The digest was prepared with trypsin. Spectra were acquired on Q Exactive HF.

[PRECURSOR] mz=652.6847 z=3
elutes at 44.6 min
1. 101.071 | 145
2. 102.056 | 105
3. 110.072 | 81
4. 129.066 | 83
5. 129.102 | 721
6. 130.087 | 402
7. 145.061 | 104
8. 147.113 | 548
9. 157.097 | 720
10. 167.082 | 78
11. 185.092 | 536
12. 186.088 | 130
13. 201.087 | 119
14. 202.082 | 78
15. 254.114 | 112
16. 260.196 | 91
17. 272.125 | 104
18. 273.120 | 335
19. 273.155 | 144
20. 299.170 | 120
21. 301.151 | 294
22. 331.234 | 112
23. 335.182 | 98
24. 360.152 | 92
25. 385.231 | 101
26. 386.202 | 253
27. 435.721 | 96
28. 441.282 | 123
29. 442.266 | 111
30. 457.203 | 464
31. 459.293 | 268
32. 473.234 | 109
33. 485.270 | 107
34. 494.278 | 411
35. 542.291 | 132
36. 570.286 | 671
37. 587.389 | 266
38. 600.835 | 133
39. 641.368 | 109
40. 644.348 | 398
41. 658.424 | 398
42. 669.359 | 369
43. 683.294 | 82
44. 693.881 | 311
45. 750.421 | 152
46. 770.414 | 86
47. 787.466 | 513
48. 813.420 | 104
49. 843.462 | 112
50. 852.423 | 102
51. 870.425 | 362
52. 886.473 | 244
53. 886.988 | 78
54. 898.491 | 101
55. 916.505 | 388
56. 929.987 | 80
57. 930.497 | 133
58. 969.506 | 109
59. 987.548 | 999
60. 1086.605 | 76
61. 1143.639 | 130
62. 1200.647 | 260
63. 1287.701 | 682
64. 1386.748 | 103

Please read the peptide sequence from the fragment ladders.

At charge 3+, a precursor m/z of 652.6847 gives a neutral mass of 1955.032 Da.

y ions, from the C-terminus, starting at water plus a proton (19.018):
y1 147.113: +128.095 = K
y2 260.196: +113.083 = L/I
y3 331.234: +71.038 = A
y4 459.293: +128.059 = Q
y5 587.389: +128.096 = K
y6 658.424: +71.035 = A
y7 787.466: +129.042 = E
y8 916.505: +129.039 = E
y9 987.548: +71.043 = A
y10 1086.605: +99.057 = V
y11 1143.639: +57.034 = G
y12 1200.647: +57.008 = G
y14 1386.748: +186.101 = tentatively S + V, order unknown
From the last y ion to the intact peptide (MH+): 569.29 = residues left unassigned

b fragments, read from the N-terminus, starting with one proton (1.007):
b2 185.092: +184.085 = tentatively P + S, order unknown
b3 272.125: +87.033 = S
b5 457.203: +185.078 = tentatively A + N, or G + Q, order unknown
b6 570.286: +113.083 = L/I
b7 669.359: +99.073 = V
b9 813.420: +144.061 = tentatively G + S, order unknown
b10 870.425: +57.005 = G
b11 969.506: +99.081 = V

Joining the ladders at b 669.359 and y 1200.647: 87.04 = S

Reading, N- to C-terminus: [gap 184.085]S[gap 185.078]LVSGGVAEEAKQALK (unresolved stretches are given as masses). Mass does not tell L from I, so L stands for either.

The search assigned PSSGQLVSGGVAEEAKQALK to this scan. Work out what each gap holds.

The gap of 184.085 is PS, calculated 184.085.
The gap of 185.078 is GQ, calculated 185.080.
Calculated mass 1955.032 Da; observed 1955.032 Da.

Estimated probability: 0.99
Peak assignments:
ion	m/z
y1	147.113
y2	260.196
y3	331.234
y4	459.293
y5	587.389
y6	658.424
y7	787.466
y8	916.505
y9	987.548
y9++	494.278
y10	1086.605
y11	1143.639
y12	1200.647
y12++	600.835
y13	1287.701
y13++	644.348
y14	1386.748
y14++	693.881
y15++	750.421
y18++	886.473
y19++	929.987
b2	185.092
b3	272.125
b5	457.203
b6	570.286
b7	669.359
b9	813.420
b10	870.425
b11	969.506
y1-H2O	129.102
y1-NH3	130.087
y4-H2O	441.282
y4-NH3	442.266
y7-H2O++	385.231
y8-H2O	898.491
y9-H2O++	485.270
b2-H2O	167.082
b3-H2O	254.114
b10-H2O	852.423
a2	157.097
a6	542.291
int. SG	145.061
int. GQ	186.088
int. AE	201.087
int. SGG	202.082
int. SGQ	273.120
int. GQL	299.170
int. VSGG	301.151
int. SSGQ	360.152
int. SGQL	386.202
immonium Q	101.071
immonium E	102.056